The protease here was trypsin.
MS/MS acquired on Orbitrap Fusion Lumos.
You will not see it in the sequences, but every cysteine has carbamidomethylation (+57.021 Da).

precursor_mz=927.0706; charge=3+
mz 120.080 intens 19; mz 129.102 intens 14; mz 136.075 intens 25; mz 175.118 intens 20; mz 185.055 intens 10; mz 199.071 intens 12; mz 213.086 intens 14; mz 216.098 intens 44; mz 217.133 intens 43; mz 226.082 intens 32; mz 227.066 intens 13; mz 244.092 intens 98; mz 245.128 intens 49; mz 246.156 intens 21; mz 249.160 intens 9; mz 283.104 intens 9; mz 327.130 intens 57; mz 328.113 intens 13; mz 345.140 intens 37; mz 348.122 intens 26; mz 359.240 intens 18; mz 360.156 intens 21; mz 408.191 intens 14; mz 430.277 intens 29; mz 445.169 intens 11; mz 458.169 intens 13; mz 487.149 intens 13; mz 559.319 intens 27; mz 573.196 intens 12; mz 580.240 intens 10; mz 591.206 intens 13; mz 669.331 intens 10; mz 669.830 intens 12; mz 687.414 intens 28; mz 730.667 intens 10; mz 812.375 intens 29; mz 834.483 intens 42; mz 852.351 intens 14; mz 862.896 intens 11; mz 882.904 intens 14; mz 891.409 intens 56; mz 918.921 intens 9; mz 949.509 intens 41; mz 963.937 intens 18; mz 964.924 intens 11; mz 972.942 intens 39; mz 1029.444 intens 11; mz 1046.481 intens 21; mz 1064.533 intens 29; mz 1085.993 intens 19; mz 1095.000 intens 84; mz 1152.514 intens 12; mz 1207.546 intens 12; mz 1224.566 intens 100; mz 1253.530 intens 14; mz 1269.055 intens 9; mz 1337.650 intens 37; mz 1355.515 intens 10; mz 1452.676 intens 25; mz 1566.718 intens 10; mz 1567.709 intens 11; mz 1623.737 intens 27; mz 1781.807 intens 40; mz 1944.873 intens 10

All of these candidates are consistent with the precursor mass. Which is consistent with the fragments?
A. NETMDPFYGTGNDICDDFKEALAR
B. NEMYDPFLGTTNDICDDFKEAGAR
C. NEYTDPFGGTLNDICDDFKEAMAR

A
b and y ions that find a matching peak: 27 for A, 3 for B and 3 for C.

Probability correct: 0.99
Peak identities:
immonium F: 120.08
immonium Y: 136.08
y1: 175.12
int. DP: 213.09
a2: 216.10
int. PF-CO: 217.13
b2-H2O: 226.08
b2-NH3: 227.07
b2: 244.09
int. PF: 245.13
y2: 246.16
b3-H2O: 327.13
b3-NH3: 328.11
b3: 345.14
int. TMD: 348.12
y3: 359.24
int. DPF: 360.16
int. PFY: 408.19
y4: 430.28
b4-H2O: 458.17
y5: 559.32
b5-H2O: 573.20
b5: 591.21
y11++: 669.33
y11++ 13C: 669.83
y6: 687.41
y14++: 812.38
y7: 834.48
y15++: 862.90
y16-NH3++: 882.90
y16++: 891.41
y8: 949.51
y17-H2O++: 963.94
y17++: 972.94
y18++: 1046.48
y9: 1064.53
y19-H2O++: 1085.99
y19++: 1095.00
y20++: 1152.51
y10-NH3: 1207.55
y10: 1224.57
y11: 1337.65
y12: 1452.68
y13: 1566.72
y13 13C: 1567.71
y14: 1623.74
y16: 1781.81
y17: 1944.87